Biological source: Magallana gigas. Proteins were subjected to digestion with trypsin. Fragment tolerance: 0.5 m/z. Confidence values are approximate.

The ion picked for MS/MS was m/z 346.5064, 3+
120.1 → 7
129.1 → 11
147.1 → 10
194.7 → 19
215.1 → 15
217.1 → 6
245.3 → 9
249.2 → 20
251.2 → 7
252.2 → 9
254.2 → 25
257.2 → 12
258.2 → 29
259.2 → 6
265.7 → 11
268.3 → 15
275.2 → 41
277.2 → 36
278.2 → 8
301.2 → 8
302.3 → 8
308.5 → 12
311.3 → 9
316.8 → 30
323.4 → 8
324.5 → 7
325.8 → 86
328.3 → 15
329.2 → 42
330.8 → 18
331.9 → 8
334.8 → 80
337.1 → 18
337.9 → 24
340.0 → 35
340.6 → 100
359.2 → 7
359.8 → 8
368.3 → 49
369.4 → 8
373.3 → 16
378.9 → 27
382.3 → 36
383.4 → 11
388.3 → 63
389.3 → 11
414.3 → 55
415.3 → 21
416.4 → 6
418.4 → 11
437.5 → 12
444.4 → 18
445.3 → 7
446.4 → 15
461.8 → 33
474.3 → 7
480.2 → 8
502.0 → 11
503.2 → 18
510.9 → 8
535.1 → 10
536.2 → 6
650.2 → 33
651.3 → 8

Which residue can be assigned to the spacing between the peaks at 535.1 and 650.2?
They sit 115.1 apart, and that matches aspartate (D) (residue mass 115.0).

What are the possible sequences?
YHFSDLQK, 99%

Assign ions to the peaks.
340.6 (parent-H2O^3), 325.8 (b5^2), 388.3 (y3), 275.2 (y2), 382.3 (b6^2), 650.2 (b5), 503.2 (y4), 446.4 (b7^2), 268.3 (b4^2), 257.2 (y2-H2O), 389.3 (y3 M+1), 535.1 (b4), 147.1 (y1), 252.2 (y4^2), 301.2 (b2), 651.3 (b5 M+1), 120.1 (Imm-F)